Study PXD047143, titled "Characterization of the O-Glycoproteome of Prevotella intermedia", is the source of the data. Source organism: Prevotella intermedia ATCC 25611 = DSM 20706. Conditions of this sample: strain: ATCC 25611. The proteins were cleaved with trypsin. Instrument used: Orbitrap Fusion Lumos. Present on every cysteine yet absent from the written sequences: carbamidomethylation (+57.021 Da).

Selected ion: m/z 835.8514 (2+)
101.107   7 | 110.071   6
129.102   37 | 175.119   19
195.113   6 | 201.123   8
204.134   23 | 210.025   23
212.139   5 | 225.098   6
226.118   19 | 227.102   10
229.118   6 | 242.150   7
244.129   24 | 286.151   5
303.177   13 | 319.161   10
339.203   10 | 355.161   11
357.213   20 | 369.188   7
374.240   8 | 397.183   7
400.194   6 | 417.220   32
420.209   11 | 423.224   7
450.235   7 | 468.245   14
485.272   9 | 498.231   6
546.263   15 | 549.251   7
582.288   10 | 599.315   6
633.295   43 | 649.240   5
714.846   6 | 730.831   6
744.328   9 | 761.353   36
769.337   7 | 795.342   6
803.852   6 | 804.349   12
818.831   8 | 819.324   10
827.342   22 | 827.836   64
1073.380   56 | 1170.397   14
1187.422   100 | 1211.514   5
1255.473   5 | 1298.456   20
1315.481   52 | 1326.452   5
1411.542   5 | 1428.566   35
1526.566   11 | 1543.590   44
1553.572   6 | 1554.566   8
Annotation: 204.13: y2 +GK | 319.16: y3 +D | 420.21: y4 +T | 549.25: y5 +E | 769.34: y7 +GY | 397.18: b4 | 498.23: b5 +T | 129.10: y1-H2O | 369.19: a4 | 803.85: precursor-CH4SO 2+ | 827.34: precursor-NH3 2+ | 101.11: immonium K | 110.07: immonium H | 804.35: precursor-CH4SO 2+ isotope
Best match: ATSHTEM(ox)QGYETDGK
Confidence: fairly high, 90%
Mods: oxidation on M7 | Chemical formula: C67H103N19O29S | Error: -0.4 ppm | Share of listed intensity explained: 16% | Protein's organism: Prevotella intermedia | Residues whose order the peaks leave open: A1-H4, E6-Q8, G9-Y10, G14-K15